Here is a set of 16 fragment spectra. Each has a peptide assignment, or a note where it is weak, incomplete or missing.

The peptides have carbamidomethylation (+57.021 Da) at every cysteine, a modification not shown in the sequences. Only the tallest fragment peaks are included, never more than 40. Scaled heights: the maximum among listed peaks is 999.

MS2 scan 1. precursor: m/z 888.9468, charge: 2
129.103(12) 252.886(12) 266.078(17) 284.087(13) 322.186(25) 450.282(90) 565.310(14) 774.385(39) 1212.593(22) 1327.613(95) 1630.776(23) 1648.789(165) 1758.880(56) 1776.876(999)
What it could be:
1) LQQEREEALDDFRK: 0.60
Observed mass: 1775.879 Da
Annotated peaks:
129.103(12)[y1-H2O+] 252.886(12)[unknown] 266.078(17)[unknown] 284.087(13)[unknown] 322.186(25)[unknown] 450.282(90)[y3+] 565.310(14)[y4+] 774.385(39)[unknown] 1212.593(22)[b10+] 1327.613(95)[b11+] 1630.776(23)[b13+] 1648.789(165)[unknown] 1758.880(56)[unknown] 1776.876(999)[precursor+]

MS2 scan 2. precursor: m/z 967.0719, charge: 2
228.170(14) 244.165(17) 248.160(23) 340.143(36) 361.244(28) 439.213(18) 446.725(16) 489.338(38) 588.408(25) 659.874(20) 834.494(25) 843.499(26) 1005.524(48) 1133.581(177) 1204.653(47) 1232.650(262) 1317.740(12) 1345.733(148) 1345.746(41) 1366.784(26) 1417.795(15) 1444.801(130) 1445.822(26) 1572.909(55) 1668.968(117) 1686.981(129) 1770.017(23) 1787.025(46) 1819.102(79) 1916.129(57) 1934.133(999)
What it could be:
1) DQQNRLHLQVIVKITK: 0.99
Modifications: none | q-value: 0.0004 | Source protein: Vitellogenin (NEMVEDRAFT_v1g205229, A7S177) | Observed mass: 1932.129 Da | Stretches of unproven order: D1-L8
Annotated peaks:
228.170(14)[internal VK] 244.165(17)[unknown] 248.160(23)[y2+] 340.143(36)[unknown] 361.244(28)[y3+] 439.213(18)[unknown] 446.725(16)[unknown] 489.338(38)[y4+] 588.408(25)[y5+] 659.874(20)[unknown] 834.494(25)[b14-H2O++] 843.499(26)[b14++] 1005.524(48)[b8+] 1133.581(177)[b9+] 1204.653(47)[a10+] 1232.650(262)[b10+] 1317.740(12)[a11+] 1345.733(148)[b11+] 1345.746(41)[unknown] 1366.784(26)[unknown] 1417.795(15)[unknown] 1444.801(130)[b12+] 1445.822(26)[unknown] 1572.909(55)[b13+] 1668.968(117)[b14-NH3+] 1686.981(129)[unknown] 1770.017(23)[b15-NH3+] 1787.025(46)[b15+] 1819.102(79)[unknown] 1916.129(57)[unknown] 1934.133(999)[unknown]

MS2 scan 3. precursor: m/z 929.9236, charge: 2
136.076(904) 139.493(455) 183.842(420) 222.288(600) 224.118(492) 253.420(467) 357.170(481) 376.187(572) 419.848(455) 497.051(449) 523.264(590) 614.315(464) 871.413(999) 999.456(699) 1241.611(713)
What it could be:
1) [-17.0265]-QMLFDLEQAYNSFNR: 0.90
Modifications: cyclisation to pyroglutamate on the N-terminus | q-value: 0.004 | Source protein: Vacuolar protein sorting-associated protein 28 homolog (NEMVEDRAFT_v1g95909, A7RWG8) | Observed mass: 1857.833 Da | Stretches of unproven order: Q1-D5, L6-E7, A9-N11, S12-R15
Annotated peaks:
136.076(904)[imm(Y)] 139.493(455)[unknown] 183.842(420)[unknown] 222.288(600)[unknown] 224.118(492)[unknown] 253.420(467)[unknown] 357.170(481)[unknown] 376.187(572)[internal LFD] 419.848(455)[unknown] 497.051(449)[unknown] 523.264(590)[y4+] 614.315(464)[unknown] 871.413(999)[y7+] 999.456(699)[y8+] 1241.611(713)[y10+]

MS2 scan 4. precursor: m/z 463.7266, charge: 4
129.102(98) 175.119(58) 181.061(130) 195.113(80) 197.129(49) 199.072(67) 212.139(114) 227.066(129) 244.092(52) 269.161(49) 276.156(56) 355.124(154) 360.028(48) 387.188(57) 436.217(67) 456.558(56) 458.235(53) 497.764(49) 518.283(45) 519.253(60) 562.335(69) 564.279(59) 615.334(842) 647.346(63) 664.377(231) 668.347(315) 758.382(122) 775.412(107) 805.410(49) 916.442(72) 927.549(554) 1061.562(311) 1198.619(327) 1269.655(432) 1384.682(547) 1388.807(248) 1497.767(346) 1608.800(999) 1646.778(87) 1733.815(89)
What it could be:
1) [-17.0265]-QDQLDAHKQHHEQVR: 0.99
Modifications: cyclisation to pyroglutamate on the N-terminus | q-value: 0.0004 | Source protein: Uncharacterized protein (NEMVEDRAFT_v1g243880, A7SA31) | Observed mass: 1850.877 Da | Stretches of unproven order: Q1-D2, K8-Q9, H11-V14
Annotated peaks:
129.102(98)[unknown] 175.119(58)[y1+] 181.061(130)[unknown] 195.113(80)[unknown] 197.129(49)[unknown] 199.072(67)[a2+] 212.139(114)[unknown] 227.066(129)[b2+] 244.092(52)[internal DQ] 269.161(49)[unknown] 276.156(56)[unknown] 355.124(154)[b3+] 360.028(48)[unknown] 387.188(57)[unknown] 436.217(67)[unknown] 456.558(56)[unknown] 458.235(53)[y7-H2O++] 497.764(49)[unknown] 518.283(45)[unknown] 519.253(60)[unknown] 562.335(69)[unknown] 564.279(59)[unknown] 615.334(842)[unknown] 647.346(63)[unknown] 664.377(231)[unknown] 668.347(315)[y5+] 758.382(122)[unknown] 775.412(107)[unknown] 805.410(49)[y6+] 916.442(72)[y7-NH3+] 927.549(554)[unknown] 1061.562(311)[y8+] 1198.619(327)[y9+] 1269.655(432)[y10+] 1384.682(547)[y11+] 1388.807(248)[unknown] 1497.767(346)[y12+] 1608.800(999)[y13-NH3+] 1646.778(87)[unknown] 1733.815(89)[unknown]

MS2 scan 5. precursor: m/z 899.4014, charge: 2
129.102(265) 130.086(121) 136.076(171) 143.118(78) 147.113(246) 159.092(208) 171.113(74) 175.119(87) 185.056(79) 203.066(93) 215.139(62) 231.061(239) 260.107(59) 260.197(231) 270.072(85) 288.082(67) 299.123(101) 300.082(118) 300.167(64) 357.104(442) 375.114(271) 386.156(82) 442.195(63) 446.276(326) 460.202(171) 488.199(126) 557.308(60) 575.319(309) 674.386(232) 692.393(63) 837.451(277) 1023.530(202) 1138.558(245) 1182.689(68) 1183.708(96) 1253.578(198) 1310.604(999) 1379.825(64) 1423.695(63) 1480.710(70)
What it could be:
1) DDSGLGDDWYVEWIK: 0.99
Modifications: none | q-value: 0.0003 | Source protein: Arachidonate 5-lipoxygenase (NEMVEDRAFT_v1g229180, A7S1H7) | Observed mass: 1796.788 Da | Stretches of unproven order: none
Annotated peaks:
129.102(265)[y1-H2O+] 130.086(121)[y1-NH3+] 136.076(171)[imm(Y)] 143.118(78)[internal GL-CO] 147.113(246)[y1+] 159.092(208)[imm(W)] 171.113(74)[internal GL] 175.119(87)[unknown] 185.056(79)[unknown] 203.066(93)[a2+] 215.139(62)[unknown] 231.061(239)[b2+] 260.107(59)[unknown] 260.197(231)[y2+] 270.072(85)[unknown] 288.082(67)[internal GDD] 299.123(101)[unknown] 300.082(118)[b3-H2O+] 300.167(64)[unknown] 357.104(442)[b4-H2O+] 375.114(271)[b4+] 386.156(82)[unknown] 442.195(63)[unknown] 446.276(326)[y3+] 460.202(171)[a5+] 488.199(126)[b5+] 557.308(60)[y4-H2O+] 575.319(309)[y4+] 674.386(232)[y5+] 692.393(63)[unknown] 837.451(277)[y6+] 1023.530(202)[y7+] 1138.558(245)[y8+] 1182.689(68)[unknown] 1183.708(96)[unknown] 1253.578(198)[y9+] 1310.604(999)[y10+] 1379.825(64)[unknown] 1423.695(63)[y11+] 1480.710(70)[y12+]

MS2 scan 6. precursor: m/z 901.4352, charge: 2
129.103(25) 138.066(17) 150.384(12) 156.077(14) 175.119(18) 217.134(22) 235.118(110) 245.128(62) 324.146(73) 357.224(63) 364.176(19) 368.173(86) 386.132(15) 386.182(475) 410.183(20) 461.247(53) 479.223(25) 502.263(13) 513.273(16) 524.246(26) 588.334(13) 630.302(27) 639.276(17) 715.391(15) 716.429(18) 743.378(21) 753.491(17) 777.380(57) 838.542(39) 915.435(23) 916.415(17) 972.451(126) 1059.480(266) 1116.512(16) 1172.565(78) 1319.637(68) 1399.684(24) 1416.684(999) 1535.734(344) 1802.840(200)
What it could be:
1) TFHPFISGPNNETANR: 0.99
Modifications: none | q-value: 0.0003 | Source protein: K Homology domain-containing protein (NEMVEDRAFT_v1g211503, A7SFJ6) | Observed mass: 1800.856 Da | Stretches of unproven order: T1-F2, P9-E12, T13-N15
Annotated peaks:
129.103(25)[unknown] 138.066(17)[unknown] 150.384(12)[unknown] 156.077(14)[unknown] 175.119(18)[y1+] 217.134(22)[internal PF-CO] 235.118(110)[internal HP] 245.128(62)[internal PF] 324.146(73)[unknown] 357.224(63)[unknown] 364.176(19)[unknown] 368.173(86)[b3-H2O+] 386.132(15)[unknown] 386.182(475)[b3+] 410.183(20)[unknown] 461.247(53)[y4+] 479.223(25)[unknown] 502.263(13)[internal PFISG] 513.273(16)[unknown] 524.246(26)[unknown] 588.334(13)[unknown] 630.302(27)[b5+] 639.276(17)[unknown] 715.391(15)[unknown] 716.429(18)[unknown] 743.378(21)[unknown] 753.491(17)[unknown] 777.380(57)[y14++] 838.542(39)[unknown] 915.435(23)[y8+] 916.415(17)[unknown] 972.451(126)[y9+] 1059.480(266)[y10+] 1116.512(16)[unknown] 1172.565(78)[y11+] 1319.637(68)[y12+] 1399.684(24)[unknown] 1416.684(999)[y13+] 1535.734(344)[y14-H2O+] 1802.840(200)[unknown]

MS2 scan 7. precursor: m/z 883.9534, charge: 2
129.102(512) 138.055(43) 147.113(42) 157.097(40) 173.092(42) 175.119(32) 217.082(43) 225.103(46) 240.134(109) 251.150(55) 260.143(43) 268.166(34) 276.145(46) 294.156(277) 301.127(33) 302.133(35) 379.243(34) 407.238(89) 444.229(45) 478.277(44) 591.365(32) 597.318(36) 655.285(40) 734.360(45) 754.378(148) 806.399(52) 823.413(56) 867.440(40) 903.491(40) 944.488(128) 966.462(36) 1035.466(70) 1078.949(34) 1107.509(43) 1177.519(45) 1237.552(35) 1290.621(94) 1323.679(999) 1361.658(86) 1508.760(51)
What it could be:
1) KMPSPPGQPLEEKSEL: 0.90
Modifications: none | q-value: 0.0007 | Observed mass: 1765.892 Da | Stretches of unproven order: K1-M2, P3-S4, P5-Q8, P9-L10, E11-L16
Annotated peaks:
129.102(512)[unknown] 138.055(43)[unknown] 147.113(42)[unknown] 157.097(40)[unknown] 173.092(42)[unknown] 175.119(32)[unknown] 217.082(43)[internal SE] 225.103(46)[unknown] 240.134(109)[unknown] 251.150(55)[unknown] 260.143(43)[b2+] 268.166(34)[unknown] 276.145(46)[unknown] 294.156(277)[unknown] 301.127(33)[unknown] 302.133(35)[unknown] 379.243(34)[unknown] 407.238(89)[unknown] 444.229(45)[b4+] 478.277(44)[unknown] 591.365(32)[unknown] 597.318(36)[unknown] 655.285(40)[unknown] 734.360(45)[y6+] 754.378(148)[y14++] 806.399(52)[b8-NH3+] 823.413(56)[b8+] 867.440(40)[unknown] 903.491(40)[unknown] 944.488(128)[y8+] 966.462(36)[unknown] 1035.466(70)[unknown] 1078.949(34)[unknown] 1107.509(43)[unknown] 1177.519(45)[unknown] 1237.552(35)[unknown] 1290.621(94)[unknown] 1323.679(999)[y12+] 1361.658(86)[unknown] 1508.760(51)[unknown]

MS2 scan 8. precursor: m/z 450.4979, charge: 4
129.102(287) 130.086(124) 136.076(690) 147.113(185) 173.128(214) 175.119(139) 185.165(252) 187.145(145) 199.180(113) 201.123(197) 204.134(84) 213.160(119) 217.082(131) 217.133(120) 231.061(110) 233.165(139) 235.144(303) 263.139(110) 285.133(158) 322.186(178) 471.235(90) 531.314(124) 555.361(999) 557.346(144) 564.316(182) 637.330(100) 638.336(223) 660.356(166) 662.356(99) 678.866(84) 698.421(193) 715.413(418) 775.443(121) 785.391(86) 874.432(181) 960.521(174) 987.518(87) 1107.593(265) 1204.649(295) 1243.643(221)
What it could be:
1) ITDLIGVGHGAFEVKDK: 0.60
Observed mass: 1797.962 Da
Annotated peaks:
129.102(287)[y1-H2O+] 130.086(124)[y1-NH3+] 136.076(690)[unknown] 147.113(185)[y1+] 173.128(214)[unknown] 175.119(139)[unknown] 185.165(252)[unknown] 187.145(145)[a2+] 199.180(113)[unknown] 201.123(197)[unknown] 204.134(84)[unknown] 213.160(119)[unknown] 217.082(131)[unknown] 217.133(120)[unknown] 231.061(110)[unknown] 233.165(139)[unknown] 235.144(303)[unknown] 263.139(110)[unknown] 285.133(158)[unknown] 322.186(178)[unknown] 471.235(90)[unknown] 531.314(124)[unknown] 555.361(999)[unknown] 557.346(144)[unknown] 564.316(182)[unknown] 637.330(100)[unknown] 638.336(223)[unknown] 660.356(166)[unknown] 662.356(99)[unknown] 678.866(84)[y13++] 698.421(193)[unknown] 715.413(418)[unknown] 775.443(121)[unknown] 785.391(86)[unknown] 874.432(181)[unknown] 960.521(174)[unknown] 987.518(87)[unknown] 1107.593(265)[unknown] 1204.649(295)[unknown] 1243.643(221)[y12+]

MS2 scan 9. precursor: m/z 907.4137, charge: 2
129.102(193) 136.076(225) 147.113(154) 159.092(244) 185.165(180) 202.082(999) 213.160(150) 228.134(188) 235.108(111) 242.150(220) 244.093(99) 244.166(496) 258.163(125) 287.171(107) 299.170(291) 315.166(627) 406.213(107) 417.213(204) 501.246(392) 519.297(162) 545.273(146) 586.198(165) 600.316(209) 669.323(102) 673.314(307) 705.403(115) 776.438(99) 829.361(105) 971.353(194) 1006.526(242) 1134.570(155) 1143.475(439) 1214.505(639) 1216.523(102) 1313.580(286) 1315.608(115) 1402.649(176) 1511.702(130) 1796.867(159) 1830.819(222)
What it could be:
1) SNIWVAGDAACFYDPK: 0.99
Modifications: only the fixed ones | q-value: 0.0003 | Source protein: Apoptosis-inducing factor 1, mitochondrial (NEMVEDRAFT_v1g79630, A7RFR9) | Observed mass: 1812.813 Da | Stretches of unproven order: S1-N2, G7-A10, F12-D14
Annotated peaks:
129.102(193)[y1-H2O+] 136.076(225)[imm(Y)] 147.113(154)[y1+] 159.092(244)[imm(W)] 185.165(180)[unknown] 202.082(999)[b2+] 213.160(150)[unknown] 228.134(188)[internal NI] 235.108(111)[unknown] 242.150(220)[unknown] 244.093(99)[internal AGD] 244.166(496)[y2+] 258.163(125)[unknown] 287.171(107)[a3+] 299.170(291)[unknown] 315.166(627)[b3+] 406.213(107)[unknown] 417.213(204)[unknown] 501.246(392)[b4+] 519.297(162)[unknown] 545.273(146)[unknown] 586.198(165)[internal CFYD] 600.316(209)[b5+] 669.323(102)[y5+] 673.314(307)[unknown] 705.403(115)[unknown] 776.438(99)[unknown] 829.361(105)[y6+] 971.353(194)[unknown] 1006.526(242)[unknown] 1134.570(155)[unknown] 1143.475(439)[y10+] 1214.505(639)[y11+] 1216.523(102)[unknown] 1313.580(286)[y12+] 1315.608(115)[unknown] 1402.649(176)[unknown] 1511.702(130)[unknown] 1796.867(159)[unknown] 1830.819(222)[unknown]

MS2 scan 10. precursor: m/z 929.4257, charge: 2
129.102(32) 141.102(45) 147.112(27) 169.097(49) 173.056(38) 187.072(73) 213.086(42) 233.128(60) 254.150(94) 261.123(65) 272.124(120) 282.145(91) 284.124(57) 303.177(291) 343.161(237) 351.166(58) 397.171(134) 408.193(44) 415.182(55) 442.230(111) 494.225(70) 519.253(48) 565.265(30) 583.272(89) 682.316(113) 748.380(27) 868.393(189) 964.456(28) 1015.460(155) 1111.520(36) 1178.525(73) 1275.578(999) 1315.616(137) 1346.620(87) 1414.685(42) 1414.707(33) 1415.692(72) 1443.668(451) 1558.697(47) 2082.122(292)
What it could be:
1) EGIDPAPYFWYTDQR: 0.99
Modifications: none | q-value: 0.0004 | Observed mass: 1856.837 Da | Stretches of unproven order: E1-G2, T12-D13, Q14-R15
Annotated peaks:
129.102(32)[unknown] 141.102(45)[internal PA-CO] 147.112(27)[unknown] 169.097(49)[internal PA] 173.056(38)[unknown] 187.072(73)[b2+] 213.086(42)[internal DP] 233.128(60)[internal PY-CO] 254.150(94)[unknown] 261.123(65)[internal PY] 272.124(120)[unknown] 282.145(91)[b3-H2O+] 284.124(57)[internal DPA] 303.177(291)[y2+] 343.161(237)[unknown] 351.166(58)[unknown] 397.171(134)[b4-H2O+] 408.193(44)[internal PYF] 415.182(55)[b4+] 442.230(111)[unknown] 494.225(70)[b5-H2O+] 519.253(48)[y4+] 565.265(30)[b6-H2O+] 583.272(89)[b6+] 682.316(113)[y5+] 748.380(27)[unknown] 868.393(189)[y6+] 964.456(28)[unknown] 1015.460(155)[y7+] 1111.520(36)[unknown] 1178.525(73)[y8+] 1275.578(999)[y9+] 1315.616(137)[unknown] 1346.620(87)[y10+] 1414.685(42)[unknown] 1414.707(33)[unknown] 1415.692(72)[unknown] 1443.668(451)[y11+] 1558.697(47)[y12+] 2082.122(292)[unknown]

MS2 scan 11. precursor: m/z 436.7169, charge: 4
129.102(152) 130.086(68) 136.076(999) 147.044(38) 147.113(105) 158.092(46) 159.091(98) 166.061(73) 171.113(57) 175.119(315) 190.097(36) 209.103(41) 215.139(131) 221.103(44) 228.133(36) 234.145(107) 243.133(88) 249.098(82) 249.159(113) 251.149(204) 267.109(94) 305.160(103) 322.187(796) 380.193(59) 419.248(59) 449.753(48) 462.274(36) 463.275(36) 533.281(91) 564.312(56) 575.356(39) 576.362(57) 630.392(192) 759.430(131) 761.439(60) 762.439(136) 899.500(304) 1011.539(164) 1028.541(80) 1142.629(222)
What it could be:
1) IHAPNPTDGYNEIFR: 0.90
Modifications: none | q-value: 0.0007 | Source protein: Uncharacterized protein (NEMVEDRAFT_v1g243058, A7S5T2) | Observed mass: 1742.838 Da | Stretches of unproven order: I1-H2, P4-N5, P6-N11, E12-F14
Annotated peaks:
129.102(152)[unknown] 130.086(68)[unknown] 136.076(999)[imm(Y)] 147.044(38)[unknown] 147.113(105)[unknown] 158.092(46)[y1-NH3+] 159.091(98)[unknown] 166.061(73)[unknown] 171.113(57)[unknown] 175.119(315)[y1+] 190.097(36)[unknown] 209.103(41)[internal HA] 215.139(131)[internal EI-CO] 221.103(44)[unknown] 228.133(36)[unknown] 234.145(107)[unknown] 243.133(88)[internal EI] 249.098(82)[unknown] 249.159(113)[unknown] 251.149(204)[b2+] 267.109(94)[unknown] 305.160(103)[y2-NH3+] 322.187(796)[b3+] 380.193(59)[internal APNP] 419.248(59)[unknown] 449.753(48)[unknown] 462.274(36)[unknown] 463.275(36)[unknown] 533.281(91)[b5+] 564.312(56)[y4+] 575.356(39)[unknown] 576.362(57)[unknown] 630.392(192)[unknown] 759.430(131)[unknown] 761.439(60)[unknown] 762.439(136)[unknown] 899.500(304)[unknown] 1011.539(164)[unknown] 1028.541(80)[unknown] 1142.629(222)[unknown]

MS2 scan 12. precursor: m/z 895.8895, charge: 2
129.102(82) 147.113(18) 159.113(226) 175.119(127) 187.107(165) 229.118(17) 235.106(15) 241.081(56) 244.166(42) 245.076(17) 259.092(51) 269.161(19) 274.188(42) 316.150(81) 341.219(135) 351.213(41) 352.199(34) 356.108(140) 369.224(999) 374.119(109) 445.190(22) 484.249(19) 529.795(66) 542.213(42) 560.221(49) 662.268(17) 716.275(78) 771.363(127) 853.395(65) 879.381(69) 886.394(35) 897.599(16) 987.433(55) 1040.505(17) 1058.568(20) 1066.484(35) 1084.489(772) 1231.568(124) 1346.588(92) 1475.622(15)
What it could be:
1) SVEEDFPTDGTEDPPR: 0.99
Modifications: none | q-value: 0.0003 | Source protein: Aerolysin-like C-terminal domain-containing protein (NEMVEDRAFT_v1g244996, A7SFW2) | Observed mass: 1789.764 Da | Stretches of unproven order: S1-V2, G10-E12
Annotated peaks:
129.102(82)[unknown] 147.113(18)[unknown] 159.113(226)[a2+] 175.119(127)[y1+] 187.107(165)[b2+] 229.118(17)[internal VE] 235.106(15)[unknown] 241.081(56)[internal EE-H2O] 244.166(42)[unknown] 245.076(17)[internal ED] 259.092(51)[internal EE] 269.161(19)[unknown] 274.188(42)[unknown] 316.150(81)[b3+] 341.219(135)[unknown] 351.213(41)[y3-H2O+] 352.199(34)[y3-NH3+] 356.108(140)[internal EED-H2O] 369.224(999)[y3+] 374.119(109)[internal EED] 445.190(22)[b4+] 484.249(19)[y4+] 529.795(66)[unknown] 542.213(42)[b5-H2O+] 560.221(49)[b5+] 662.268(17)[unknown] 716.275(78)[unknown] 771.363(127)[y7+] 853.395(65)[unknown] 879.381(69)[unknown] 886.394(35)[y8+] 897.599(16)[unknown] 987.433(55)[y9+] 1040.505(17)[unknown] 1058.568(20)[unknown] 1066.484(35)[y10-H2O+] 1084.489(772)[y10+] 1231.568(124)[y11+] 1346.588(92)[y12+] 1475.622(15)[y13+]

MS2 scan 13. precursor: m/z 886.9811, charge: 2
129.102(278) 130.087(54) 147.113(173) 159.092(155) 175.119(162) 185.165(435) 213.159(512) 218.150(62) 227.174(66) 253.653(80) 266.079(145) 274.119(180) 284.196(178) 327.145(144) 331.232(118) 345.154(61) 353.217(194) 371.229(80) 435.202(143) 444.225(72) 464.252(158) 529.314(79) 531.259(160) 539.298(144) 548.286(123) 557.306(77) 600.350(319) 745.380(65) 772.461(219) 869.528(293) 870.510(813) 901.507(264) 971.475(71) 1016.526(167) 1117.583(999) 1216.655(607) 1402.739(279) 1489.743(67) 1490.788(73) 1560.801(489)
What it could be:
1) IVASWVTDEGKQQLAK: 0.99
Modifications: none | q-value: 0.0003 | Observed mass: 1771.948 Da | Stretches of unproven order: I1-V2, G10-Q13
Annotated peaks:
129.102(278)[y1-H2O+] 130.087(54)[y1-NH3+] 147.113(173)[y1+] 159.092(155)[imm(W)] 175.119(162)[unknown] 185.165(435)[a2+] 213.159(512)[b2+] 218.150(62)[y2+] 227.174(66)[unknown] 253.653(80)[unknown] 266.079(145)[unknown] 274.119(180)[internal SW] 284.196(178)[b3+] 327.145(144)[internal ASW-H2O] 331.232(118)[y3+] 345.154(61)[internal ASW] 353.217(194)[b4-H2O+] 371.229(80)[b4+] 435.202(143)[unknown] 444.225(72)[internal VASW] 464.252(158)[unknown] 529.314(79)[a5+] 531.259(160)[unknown] 539.298(144)[b5-H2O+] 548.286(123)[unknown] 557.306(77)[b5+] 600.350(319)[unknown] 745.380(65)[y13++] 772.461(219)[y7+] 869.528(293)[unknown] 870.510(813)[unknown] 901.507(264)[y8+] 971.475(71)[unknown] 1016.526(167)[y9+] 1117.583(999)[y10+] 1216.655(607)[y11+] 1402.739(279)[y12+] 1489.743(67)[y13+] 1490.788(73)[unknown] 1560.801(489)[y14+]

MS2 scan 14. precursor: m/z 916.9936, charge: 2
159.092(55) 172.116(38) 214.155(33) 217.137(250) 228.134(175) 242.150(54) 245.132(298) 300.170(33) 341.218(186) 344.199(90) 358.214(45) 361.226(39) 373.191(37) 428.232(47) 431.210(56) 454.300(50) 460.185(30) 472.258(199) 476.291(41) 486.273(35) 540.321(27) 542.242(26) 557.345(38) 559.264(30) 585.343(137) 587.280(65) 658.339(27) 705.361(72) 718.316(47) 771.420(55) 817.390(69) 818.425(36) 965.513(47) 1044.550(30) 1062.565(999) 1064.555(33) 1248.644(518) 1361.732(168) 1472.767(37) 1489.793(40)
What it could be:
1) MIVQLWPFINDMVVK: 0.99
Modifications: none | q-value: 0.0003 | Observed mass: 1831.973 Da | Stretches of unproven order: M1-I2, F8-I9, N10-D11, M12-K15
Annotated peaks:
159.092(55)[imm(W)] 172.116(38)[unknown] 214.155(33)[internal QL-CO] 217.137(250)[a2+] 228.134(175)[internal VQ] 242.150(54)[internal QL] 245.132(298)[b2+] 300.170(33)[internal LW] 341.218(186)[internal IVQ] 344.199(90)[b3+] 358.214(45)[internal PFI] 361.226(39)[unknown] 373.191(37)[unknown] 428.232(47)[internal QLW] 431.210(56)[internal WPF] 454.300(50)[internal IVQL] 460.185(30)[internal NDMV] 472.258(199)[b4+] 476.291(41)[y4+] 486.273(35)[unknown] 540.321(27)[unknown] 542.242(26)[unknown] 557.345(38)[a5+] 559.264(30)[unknown] 585.343(137)[b5+] 587.280(65)[internal PFIND] 658.339(27)[unknown] 705.361(72)[y6+] 718.316(47)[unknown] 771.420(55)[b6+] 817.390(69)[unknown] 818.425(36)[unknown] 965.513(47)[y8+] 1044.550(30)[y9-H2O+] 1062.565(999)[y9+] 1064.555(33)[unknown] 1248.644(518)[y10+] 1361.732(168)[y11+] 1472.767(37)[y12-NH3+] 1489.793(40)[y12+]

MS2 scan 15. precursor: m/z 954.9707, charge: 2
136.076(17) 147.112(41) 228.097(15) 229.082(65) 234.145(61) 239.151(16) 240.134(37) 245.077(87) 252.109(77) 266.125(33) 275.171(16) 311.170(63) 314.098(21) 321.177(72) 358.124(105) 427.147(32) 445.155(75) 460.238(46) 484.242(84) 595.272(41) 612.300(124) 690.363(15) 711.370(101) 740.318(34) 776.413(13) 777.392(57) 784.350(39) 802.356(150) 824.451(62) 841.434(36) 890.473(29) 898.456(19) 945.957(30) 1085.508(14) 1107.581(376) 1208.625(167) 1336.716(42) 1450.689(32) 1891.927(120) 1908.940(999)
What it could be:
1) [+42.0106]-ADESQKTPWLVQYSSK: 0.99
Modifications: acetylation on the N-terminus | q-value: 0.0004 | Source protein: Probable methylthioribulose-1-phosphate dehydratase (v1g197093, A7RH72) | Observed mass: 1907.927 Da | Stretches of unproven order: P8-W9
Annotated peaks:
136.076(17)[imm(Y)] 147.112(41)[y1+] 228.097(15)[unknown] 229.082(65)[b2+] 234.145(61)[y2+] 239.151(16)[unknown] 240.134(37)[unknown] 245.077(87)[internal DE] 252.109(77)[unknown] 266.125(33)[unknown] 275.171(16)[unknown] 311.170(63)[unknown] 314.098(21)[unknown] 321.177(72)[y3+] 358.124(105)[b3+] 427.147(32)[b4-H2O+] 445.155(75)[b4+] 460.238(46)[unknown] 484.242(84)[y4+] 595.272(41)[y5-NH3+] 612.300(124)[y5+] 690.363(15)[unknown] 711.370(101)[y6+] 740.318(34)[unknown] 776.413(13)[y13++] 777.392(57)[unknown] 784.350(39)[b7-H2O+] 802.356(150)[b7+] 824.451(62)[y7+] 841.434(36)[unknown] 890.473(29)[unknown] 898.456(19)[y15++] 945.957(30)[precursor-H2O++] 1085.508(14)[unknown] 1107.581(376)[y9+] 1208.625(167)[y10+] 1336.716(42)[y11+] 1450.689(32)[unknown] 1891.927(120)[unknown] 1908.940(999)[precursor+]

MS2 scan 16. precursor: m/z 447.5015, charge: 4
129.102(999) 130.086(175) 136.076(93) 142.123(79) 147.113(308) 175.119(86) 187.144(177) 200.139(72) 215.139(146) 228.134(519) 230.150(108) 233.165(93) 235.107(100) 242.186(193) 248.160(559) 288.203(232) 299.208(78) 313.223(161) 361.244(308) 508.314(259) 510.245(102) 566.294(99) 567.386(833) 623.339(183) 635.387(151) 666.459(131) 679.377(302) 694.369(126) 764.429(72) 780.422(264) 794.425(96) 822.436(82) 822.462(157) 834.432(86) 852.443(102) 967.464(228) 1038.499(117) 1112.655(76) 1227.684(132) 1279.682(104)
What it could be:
1) IKAPGFAHLAGTDFITK: 0.99
Modifications: none | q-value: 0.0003 | Source protein: Complex I-49kD (NEMVEDRAFT_v1g110807, A7SAD2) | Observed mass: 1785.977 Da | Stretches of unproven order: I1-K2, P4-H8, A10-T12
Annotated peaks:
129.102(999)[y1-H2O+] 130.086(175)[y1-NH3+] 136.076(93)[unknown] 142.123(79)[unknown] 147.113(308)[y1+] 175.119(86)[unknown] 187.144(177)[unknown] 200.139(72)[unknown] 215.139(146)[unknown] 228.134(519)[unknown] 230.150(108)[y2-H2O+] 233.165(93)[unknown] 235.107(100)[unknown] 242.186(193)[b2+] 248.160(559)[y2+] 288.203(232)[unknown] 299.208(78)[unknown] 313.223(161)[b3+] 361.244(308)[y3+] 508.314(259)[y4+] 510.245(102)[internal PGFAH] 566.294(99)[unknown] 567.386(833)[unknown] 623.339(183)[y5+] 635.387(151)[unknown] 666.459(131)[unknown] 679.377(302)[unknown] 694.369(126)[unknown] 764.429(72)[unknown] 780.422(264)[unknown] 794.425(96)[unknown] 822.436(82)[unknown] 822.462(157)[b8+] 834.432(86)[y8-H2O+] 852.443(102)[y8+] 967.464(228)[unknown] 1038.499(117)[unknown] 1112.655(76)[unknown] 1227.684(132)[unknown] 1279.682(104)[b13+]

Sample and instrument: Sample: Nematostella vectensis. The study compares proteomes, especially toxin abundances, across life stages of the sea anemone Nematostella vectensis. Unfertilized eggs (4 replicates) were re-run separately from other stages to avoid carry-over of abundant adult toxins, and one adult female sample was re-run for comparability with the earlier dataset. Protein digestion was performed with trypsin. The mass spectrometer used for acquisition was Q Exactive. Charge deconvolution was applied to those fragments whose charge was readable.